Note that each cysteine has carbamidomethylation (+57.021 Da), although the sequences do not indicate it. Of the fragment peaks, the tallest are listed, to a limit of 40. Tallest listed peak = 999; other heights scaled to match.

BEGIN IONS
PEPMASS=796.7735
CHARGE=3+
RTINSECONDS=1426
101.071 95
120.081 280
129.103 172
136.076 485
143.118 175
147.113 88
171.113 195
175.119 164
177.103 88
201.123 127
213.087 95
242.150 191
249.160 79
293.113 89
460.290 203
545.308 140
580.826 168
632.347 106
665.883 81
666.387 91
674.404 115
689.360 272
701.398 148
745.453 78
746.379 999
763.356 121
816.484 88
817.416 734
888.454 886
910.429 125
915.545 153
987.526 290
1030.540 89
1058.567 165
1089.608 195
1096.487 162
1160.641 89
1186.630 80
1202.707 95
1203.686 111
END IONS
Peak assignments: {"175.12": "y1 +R", "460.29": "y4 +LTA", "632.35": "y6 +GD", "689.36": "y7 +G", "746.38": "y8 +G", "817.42": "y9 +A", "888.45": "y10 +A", "987.53": "y11 +V", "1058.57": "y12 +A", "1186.63": "y13 +Q", "171.11": "b2 +GI", "242.15": "b3 +A", "816.48": "b8", "915.55": "b9 +V", "1089.61": "b11 +SS", "545.31": "b11^2", "1202.71": "b12 +L", "665.88": "b13^2 +Q", "701.40": "b14^2 +A", "143.12": "a2", "201.12": "internal SL", "674.40": "internal PLQHVV", "101.07": "Q immonium", "666.39": "b13^2 iso1"}
Best hit: GIAPLQHVVSSLQAVAAGGGDLTAR, probability 99%
PTMs: none
Intensity explained: 71%
Backbone bonds with an ion: 15 of 24
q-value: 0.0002
Source protein: Methyl-accepting chemotaxis protein (VC_0216, Q9KVD0)
Protein positions: 235-259
Neutral mass: 2387.299 Da
Residues the ladder does not order: G1-I2, P4-V8, G20-D21, L22-A24

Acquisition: Organism: Vibrio cholerae O1 biovar El Tor str. N16961. Recorded for this sample: strain: N16961; material: membrane fraction; fraction: gel band 10. Digestion protease: trypsin. Instrument of acquisition: Orbitrap Fusion Lumos.